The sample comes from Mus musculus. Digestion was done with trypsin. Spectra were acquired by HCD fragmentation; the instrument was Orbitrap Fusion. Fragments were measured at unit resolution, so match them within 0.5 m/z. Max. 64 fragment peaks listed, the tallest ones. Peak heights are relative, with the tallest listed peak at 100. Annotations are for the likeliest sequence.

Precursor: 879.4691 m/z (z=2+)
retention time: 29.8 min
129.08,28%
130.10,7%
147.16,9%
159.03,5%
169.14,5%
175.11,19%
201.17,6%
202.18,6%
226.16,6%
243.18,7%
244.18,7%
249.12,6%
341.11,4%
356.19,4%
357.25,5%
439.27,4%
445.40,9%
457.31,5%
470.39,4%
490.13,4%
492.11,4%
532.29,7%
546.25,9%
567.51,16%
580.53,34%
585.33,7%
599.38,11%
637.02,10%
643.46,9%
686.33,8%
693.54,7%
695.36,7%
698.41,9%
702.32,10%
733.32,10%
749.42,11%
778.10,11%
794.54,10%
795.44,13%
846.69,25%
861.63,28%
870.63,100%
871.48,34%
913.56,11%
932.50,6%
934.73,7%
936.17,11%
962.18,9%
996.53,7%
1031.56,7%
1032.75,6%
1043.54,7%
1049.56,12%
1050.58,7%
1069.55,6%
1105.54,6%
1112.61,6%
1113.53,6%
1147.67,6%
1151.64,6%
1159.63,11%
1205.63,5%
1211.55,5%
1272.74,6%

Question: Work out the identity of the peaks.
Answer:
y1 +R	175.11
y4 +GGR	445.40
y8	913.56
y8(2+)	457.31
y10 +VF	1159.63
y10(2+)	580.53
y12(2+) +KD	702.32
b2 +EL	243.18
b3 +L	356.19
b5 +KD	599.38
b6 +V	698.41
y9-NH3	1043.54
y13-H2O(2+)	749.42
b2-NH3	226.16
p-H2O(2+)	870.63

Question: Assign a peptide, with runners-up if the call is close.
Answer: {"ELLKDVFPQNEGGRR": 0.99}